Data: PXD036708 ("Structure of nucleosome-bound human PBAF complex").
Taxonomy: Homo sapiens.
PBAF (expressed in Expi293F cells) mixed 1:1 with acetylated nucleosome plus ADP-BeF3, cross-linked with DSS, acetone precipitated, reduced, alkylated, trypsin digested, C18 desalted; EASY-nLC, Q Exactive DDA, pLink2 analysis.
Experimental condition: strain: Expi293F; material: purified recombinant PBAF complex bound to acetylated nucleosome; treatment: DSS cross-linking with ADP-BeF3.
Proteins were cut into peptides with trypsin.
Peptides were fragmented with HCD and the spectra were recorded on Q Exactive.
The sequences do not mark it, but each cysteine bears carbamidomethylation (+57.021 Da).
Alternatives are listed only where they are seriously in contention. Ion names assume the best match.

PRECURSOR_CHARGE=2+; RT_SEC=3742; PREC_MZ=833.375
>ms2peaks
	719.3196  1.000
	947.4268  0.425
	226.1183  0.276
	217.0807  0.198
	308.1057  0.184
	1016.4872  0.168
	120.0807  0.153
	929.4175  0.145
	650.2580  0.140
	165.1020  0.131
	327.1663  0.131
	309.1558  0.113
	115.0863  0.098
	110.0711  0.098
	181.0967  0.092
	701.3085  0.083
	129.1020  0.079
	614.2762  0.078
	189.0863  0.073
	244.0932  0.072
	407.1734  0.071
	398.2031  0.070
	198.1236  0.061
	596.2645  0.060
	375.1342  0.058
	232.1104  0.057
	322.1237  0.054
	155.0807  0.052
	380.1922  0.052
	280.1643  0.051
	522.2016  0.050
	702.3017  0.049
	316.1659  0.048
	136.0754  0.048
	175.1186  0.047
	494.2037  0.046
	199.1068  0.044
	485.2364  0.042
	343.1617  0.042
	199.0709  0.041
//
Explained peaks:
y3+: 322.1237
y5+: 494.2037
y7+: 719.3196
y10+: 1016.4872
b2+: 308.1057
b3+: 407.1734
b4+: 522.2016
b5+: 650.2580
b8+: 947.4268
y2-H2O+: 217.0807
y7-H2O+: 701.3085
b8-H2O+: 929.4175
PT-H2O internal: 181.0967
QP-CO internal: 198.1236
PT internal: 199.1068
QP internal: 226.1183
DQ internal: 244.0932
QPT-H2O internal: 309.1558
QPT internal: 327.1663
VDQ internal: 343.1617
CVD internal: 375.1342
PQTA internal: 398.2031
PQTAS internal: 485.2364
PQTASE internal: 614.2762
imm. F: 120.0807
Leading candidate: FCVDQPTVPQTASES, probability 99%
Molecular formula: C70H108N18O27S; Monoisotopic mass: 1664.7352 Da; Explained intensity: 79%; Cleavages seen: 7 of 14; Source protein: B-cell CLL/lymphoma 7 protein family member B (BCL7B, Q9BQE9); Observed mass: 1664.735 Da; Residues the ladder does not order: F1-C2, P6-V8, P9-Q10, T11-A12, S13-S15